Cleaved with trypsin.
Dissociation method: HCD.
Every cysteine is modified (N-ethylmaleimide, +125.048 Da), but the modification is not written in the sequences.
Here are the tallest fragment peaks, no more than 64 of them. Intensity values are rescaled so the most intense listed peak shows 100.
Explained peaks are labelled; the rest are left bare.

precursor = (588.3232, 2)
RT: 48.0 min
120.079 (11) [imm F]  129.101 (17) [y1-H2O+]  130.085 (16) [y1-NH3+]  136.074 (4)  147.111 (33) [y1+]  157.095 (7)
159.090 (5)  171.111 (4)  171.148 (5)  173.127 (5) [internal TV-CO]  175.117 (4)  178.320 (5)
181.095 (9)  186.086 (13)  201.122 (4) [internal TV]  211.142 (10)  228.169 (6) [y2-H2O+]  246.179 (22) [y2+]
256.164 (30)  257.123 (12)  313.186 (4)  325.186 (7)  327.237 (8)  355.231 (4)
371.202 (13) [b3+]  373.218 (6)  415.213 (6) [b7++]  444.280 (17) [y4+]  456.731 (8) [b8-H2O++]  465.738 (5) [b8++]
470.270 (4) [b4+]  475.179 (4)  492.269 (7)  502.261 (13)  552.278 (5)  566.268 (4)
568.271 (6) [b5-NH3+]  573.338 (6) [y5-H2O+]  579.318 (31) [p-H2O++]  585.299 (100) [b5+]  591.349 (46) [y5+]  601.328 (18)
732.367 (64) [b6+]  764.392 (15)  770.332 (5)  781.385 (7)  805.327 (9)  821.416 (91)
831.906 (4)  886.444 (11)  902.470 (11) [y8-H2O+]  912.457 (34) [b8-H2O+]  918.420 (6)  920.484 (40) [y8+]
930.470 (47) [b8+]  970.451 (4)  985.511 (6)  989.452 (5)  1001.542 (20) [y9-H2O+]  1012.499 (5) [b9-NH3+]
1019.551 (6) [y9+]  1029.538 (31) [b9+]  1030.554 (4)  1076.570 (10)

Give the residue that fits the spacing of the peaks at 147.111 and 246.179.
A gap of 99.068 fits valine (V), residue mass 99.068.

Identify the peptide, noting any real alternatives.
1) RVDVDFPTVK, probability 0.99

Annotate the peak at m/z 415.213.
The peak at m/z 415.213 is b7++: the first 7 residues (RVDVDFP), charge 2+.

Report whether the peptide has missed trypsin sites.
Yes, 1: after R1.

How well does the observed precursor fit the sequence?
The mass error is -2.4 ppm, as the calculated m/z is 588.3246.

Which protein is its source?
RHTO0S06e11870g1_1 (RHTO0S_06e11870g, A0A061B3K6, Rhodotorula toruloides), residues 639 to 648; number of other genes with the same peptide: 2.